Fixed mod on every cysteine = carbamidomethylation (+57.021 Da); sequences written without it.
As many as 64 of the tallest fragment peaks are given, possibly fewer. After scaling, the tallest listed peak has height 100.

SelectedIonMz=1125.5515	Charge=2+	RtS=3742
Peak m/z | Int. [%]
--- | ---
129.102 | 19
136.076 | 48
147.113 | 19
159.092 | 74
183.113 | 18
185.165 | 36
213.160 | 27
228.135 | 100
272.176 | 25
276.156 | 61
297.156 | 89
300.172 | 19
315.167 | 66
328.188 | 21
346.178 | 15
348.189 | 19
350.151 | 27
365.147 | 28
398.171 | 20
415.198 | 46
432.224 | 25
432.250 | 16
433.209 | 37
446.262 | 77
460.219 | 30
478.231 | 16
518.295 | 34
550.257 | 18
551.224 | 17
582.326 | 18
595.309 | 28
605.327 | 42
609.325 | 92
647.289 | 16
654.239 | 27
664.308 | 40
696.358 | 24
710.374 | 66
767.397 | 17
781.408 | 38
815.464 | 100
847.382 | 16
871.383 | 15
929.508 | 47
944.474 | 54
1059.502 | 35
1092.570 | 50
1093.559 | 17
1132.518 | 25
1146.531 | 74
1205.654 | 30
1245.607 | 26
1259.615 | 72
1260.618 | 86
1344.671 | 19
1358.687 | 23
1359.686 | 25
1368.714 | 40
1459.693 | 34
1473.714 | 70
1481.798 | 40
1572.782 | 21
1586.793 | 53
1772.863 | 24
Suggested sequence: no peptide assigned
Precursor neutral mass: 2249.088 Da

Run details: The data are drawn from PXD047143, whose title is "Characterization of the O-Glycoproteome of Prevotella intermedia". Taxonomy: Prevotella intermedia ATCC 25611 = DSM 20706. Sample details: strain: ATCC 25611. The peptides come from proteins digested with trypsin. Data acquired on Orbitrap Fusion Lumos.